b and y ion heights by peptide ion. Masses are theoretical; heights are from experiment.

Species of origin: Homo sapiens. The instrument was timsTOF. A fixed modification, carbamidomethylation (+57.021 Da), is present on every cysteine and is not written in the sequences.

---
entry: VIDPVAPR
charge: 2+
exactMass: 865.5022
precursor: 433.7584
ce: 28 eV
mz_values: [272.172, 328.187, 343.209, 425.239, 442.277, 524.308, 654.357, 692.398]
intensity_values: [339, 321, 905, 357, 999, 120, 254, 384]
ion: ["y2", "b3", "y3", "b4", "y4", "b5", "y6", "b7"]

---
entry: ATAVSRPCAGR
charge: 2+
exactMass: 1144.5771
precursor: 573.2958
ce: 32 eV
mz_values: [343.198, 560.261, 586.331, 803.394, 843.414, 902.463, 914.451, 971.473, 973.500]
intensity_values: [798, 856, 445, 596, 999, 554, 403, 302, 445]
ion: ["b4", "y5", "b6", "y7", "b8", "y8", "b9", "b10", "y9"]

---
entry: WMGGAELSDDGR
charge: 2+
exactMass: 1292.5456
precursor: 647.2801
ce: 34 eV
mz_values: [318.127, 347.167, 375.149, 462.194, 503.207, 549.226, 632.250, 662.310, 791.353, 862.390, 919.412, 976.433, 1107.474]
intensity_values: [821, 807, 437, 562, 355, 548, 577, 555, 614, 333, 621, 999, 67]
ion: ["b2", "y3", "b3", "y4", "b5", "y5", "b6", "y6", "y7", "y8", "y9", "y10", "y11"]

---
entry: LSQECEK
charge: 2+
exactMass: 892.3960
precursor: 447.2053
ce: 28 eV
mz_values: [276.155, 329.182, 436.186, 565.229, 618.255, 693.287, 780.319]
intensity_values: [201, 568, 525, 345, 402, 676, 999]
ion: ["y2", "b3", "y3", "y4", "b5", "y5", "y6"]

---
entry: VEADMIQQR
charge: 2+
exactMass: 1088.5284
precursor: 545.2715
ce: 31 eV
mz_values: [229.118, 300.155, 303.178, 415.182, 431.236, 544.320, 546.223, 675.361, 790.388, 861.425, 990.467]
intensity_values: [798, 396, 390, 327, 999, 553, 396, 452, 383, 440, 465]
ion: ["b2", "b3", "y2", "b4", "y3", "y4", "b5", "y5", "y6", "y7", "y8"]

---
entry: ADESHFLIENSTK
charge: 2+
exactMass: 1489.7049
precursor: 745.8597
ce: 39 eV
mz_values: [316.114, 335.193, 403.146, 449.235, 540.205, 687.273, 691.362, 800.357, 804.446, 913.441, 951.515, 1042.484, 1088.573, 1156.527, 1175.605, 1243.559]
intensity_values: [346, 519, 637, 354, 999, 669, 362, 543, 763, 385, 330, 480, 637, 315, 181, 496]
ion: ["b3", "y3", "b4", "y4", "b5", "b6", "y6", "b7", "y7", "b8", "y8", "b9", "y9", "b10", "y10", "b11"]

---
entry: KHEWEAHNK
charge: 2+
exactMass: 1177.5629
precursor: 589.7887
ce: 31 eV
mz_values: [395.204, 398.215, 469.252, 581.283, 598.294, 781.363, 784.374, 913.416, 1050.475]
intensity_values: [585, 394, 717, 767, 999, 232, 313, 939, 474]
ion: ["b3", "y3", "y4", "b4", "y5", "b6", "y6", "y7", "y8"]

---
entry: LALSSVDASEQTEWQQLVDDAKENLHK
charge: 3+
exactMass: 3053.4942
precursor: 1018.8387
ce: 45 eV
mz_values: [571.345, 839.473, 1069.527, 1101.542, 1149.553, 1185.072, 1242.585, 1292.120, 1335.636]
intensity_values: [416, 733, 999, 524, 691, 241, 691, 266, 758]
ion: ["b6", "y7", "y9", "b11", "y19²⁺", "y20²⁺", "y21²⁺", "y22²⁺", "y23²⁺"]

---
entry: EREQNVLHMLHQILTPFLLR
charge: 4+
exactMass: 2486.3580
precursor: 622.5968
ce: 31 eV
mz_values: [401.287, 548.355, 569.277, 645.408, 657.295, 694.349, 741.437, 746.456, 756.363, 758.378, 809.966, 814.920, 859.540, 869.448, 871.462, 1250.631]
intensity_values: [413, 514, 543, 644, 666, 905, 622, 999, 833, 174, 275, 869, 420, 145, 311, 796]
ion: ["y3", "y4", "b9²⁺", "y5", "b5", "b11²⁺", "y12²⁺", "y6", "b6", "b12²⁺", "y13²⁺", "b13²⁺", "y7", "b7", "b14²⁺", "b10"]

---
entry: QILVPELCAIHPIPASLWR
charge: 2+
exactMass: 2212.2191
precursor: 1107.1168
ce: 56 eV
mz_values: [242.150, 355.234, 454.302, 729.404, 793.482, 842.488, 939.541, 953.512, 1076.600, 1137.634, 1274.693]
intensity_values: [999, 821, 744, 777, 255, 400, 122, 644, 699, 122, 255]
ion: ["b2", "b3", "b4", "y6", "b7", "y7", "y8", "b8", "y9", "b10", "b11"]

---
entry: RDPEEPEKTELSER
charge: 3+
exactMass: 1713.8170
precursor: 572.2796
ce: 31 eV
mz_values: [431.735, 498.231, 504.278, 544.783, 606.281, 627.273, 633.320, 722.352, 734.368, 853.369, 981.464, 991.505, 1088.558, 1217.601]
intensity_values: [990, 555, 574, 851, 574, 999, 444, 786, 703, 351, 990, 379, 389, 435]
ion: ["y7²⁺", "b4", "y4", "y9²⁺", "b10²⁺", "b5", "y5", "y12²⁺", "y6", "b7", "b8", "y8", "y9", "y10"]